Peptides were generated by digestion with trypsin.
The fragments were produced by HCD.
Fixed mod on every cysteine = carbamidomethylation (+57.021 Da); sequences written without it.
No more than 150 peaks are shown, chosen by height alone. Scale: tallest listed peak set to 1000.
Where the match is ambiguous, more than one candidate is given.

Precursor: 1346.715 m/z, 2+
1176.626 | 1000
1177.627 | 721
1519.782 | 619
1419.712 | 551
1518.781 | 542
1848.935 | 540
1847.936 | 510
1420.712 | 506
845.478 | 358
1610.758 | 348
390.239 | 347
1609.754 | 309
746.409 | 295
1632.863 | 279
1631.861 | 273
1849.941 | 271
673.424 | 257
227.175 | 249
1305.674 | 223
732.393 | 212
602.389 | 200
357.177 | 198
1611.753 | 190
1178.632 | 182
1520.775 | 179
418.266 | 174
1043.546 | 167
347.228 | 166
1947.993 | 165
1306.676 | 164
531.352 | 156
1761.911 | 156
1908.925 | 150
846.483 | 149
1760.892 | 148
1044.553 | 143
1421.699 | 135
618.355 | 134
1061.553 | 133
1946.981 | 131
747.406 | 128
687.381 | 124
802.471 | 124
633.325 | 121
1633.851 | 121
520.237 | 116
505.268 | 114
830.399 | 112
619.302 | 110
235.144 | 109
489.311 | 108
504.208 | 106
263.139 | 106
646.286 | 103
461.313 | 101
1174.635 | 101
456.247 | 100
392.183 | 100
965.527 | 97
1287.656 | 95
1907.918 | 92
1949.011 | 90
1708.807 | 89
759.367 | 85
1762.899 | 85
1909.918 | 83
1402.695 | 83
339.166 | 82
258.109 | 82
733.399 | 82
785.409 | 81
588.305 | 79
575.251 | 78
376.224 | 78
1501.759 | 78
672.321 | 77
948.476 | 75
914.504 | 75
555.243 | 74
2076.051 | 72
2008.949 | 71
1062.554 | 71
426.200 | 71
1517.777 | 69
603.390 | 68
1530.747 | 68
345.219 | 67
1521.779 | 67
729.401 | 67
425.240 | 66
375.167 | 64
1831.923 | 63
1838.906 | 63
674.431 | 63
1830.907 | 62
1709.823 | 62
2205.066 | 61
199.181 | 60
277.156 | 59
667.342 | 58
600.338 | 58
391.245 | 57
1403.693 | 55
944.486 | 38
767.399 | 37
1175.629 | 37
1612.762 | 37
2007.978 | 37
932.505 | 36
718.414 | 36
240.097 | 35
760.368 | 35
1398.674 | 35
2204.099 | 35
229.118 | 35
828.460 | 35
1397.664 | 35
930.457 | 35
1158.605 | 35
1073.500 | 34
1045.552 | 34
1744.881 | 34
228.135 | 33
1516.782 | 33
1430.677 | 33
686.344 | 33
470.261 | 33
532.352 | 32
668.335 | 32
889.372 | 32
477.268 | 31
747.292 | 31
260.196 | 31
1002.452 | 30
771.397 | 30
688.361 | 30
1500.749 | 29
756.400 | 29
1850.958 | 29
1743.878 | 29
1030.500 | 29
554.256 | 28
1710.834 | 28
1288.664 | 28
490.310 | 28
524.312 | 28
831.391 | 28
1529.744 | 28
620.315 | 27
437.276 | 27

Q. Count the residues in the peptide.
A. A total of 24 residues.

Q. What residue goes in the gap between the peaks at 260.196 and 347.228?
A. Observed 87.032, residue mass 87.032, matched to serine (S).

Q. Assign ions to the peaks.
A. a(2) 199.181, b(2) 227.175, int QV 228.135, int VE 229.118, int YV-CO 235.144, int EQ-H2O 240.097, int EQ 258.109, y(2) 260.196, int YV 263.139, int LY 277.156, int VEQ-H2O 339.166, y(3) 347.228, int VEQ 357.177, int PNY 375.167, int LYV 376.224, b(3) 390.239, b(3) 13C 391.245, int YVE 392.183, y(4) 418.266, int VEQV 456.247, a(4) 461.313, b(4) 489.311, b(4) 13C 490.310, int EPNY 504.208, int LYVE 505.268, int YVEQ 520.237, y(5) 531.352, y(5) 13C 532.352, b(5)-H2O 600.338, y(6) 602.389, y(6) 13C 603.390, b(5) 618.355, int PNYEAA 646.286, y(7) 673.424, y(7) 13C 674.431, a(6) 718.414, b(6) 746.409, b(6) 13C 747.406, y(8) 802.471, b(7) 845.478, b(7) 13C 846.483, b(8)-H2O 914.504, b(8) 932.505, y(9) 965.527, b(9)-H2O 1043.546, b(9)-H2O 13C 1044.553, b(9)-H2O 13C2 1045.552, b(9) 1061.553, b(9) 13C 1062.554, y(11)-H2O 1158.605, b(10) 1174.635, b(10) 13C 1175.629, y(11) 1176.626, y(11) 13C 1177.627, y(11) 13C2 1178.632, y(12)-H2O 1287.656, y(12)-H2O 13C 1288.664, y(12) 1305.674, y(12) 13C 1306.676, y(13)-NH3 1402.695, y(13)-NH3 13C 1403.693, y(13) 1419.712, y(13) 13C 1420.712, y(14)-NH3 1501.759, b(13) 1516.782, y(14) 1518.781, y(14) 13C 1519.782, y(14) 13C2 1520.775, y(14) 13C3 1521.779, y(15) 1631.861, y(15) 13C 1632.863, y(16)-NH3 1743.878, y(16)-NH3 13C 1744.881, y(16) 1760.892, y(16) 13C 1761.911, y(17)-NH3 1830.907, y(17)-NH3 13C 1831.923, y(17) 1847.936, y(17) 13C 1848.935, y(17) 13C2 1849.941, y(17) 13C3 1850.958, y(20) 2204.099

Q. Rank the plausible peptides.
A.
#1 ILYVEQVSEIVNEPNYEAALASLK [high]

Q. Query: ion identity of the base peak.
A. m/z 1176.626 corresponds to y(11), i.e. the last 11 residues (PNYEAALASLK), charge 1+.

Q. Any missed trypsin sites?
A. Missed cleavages: none.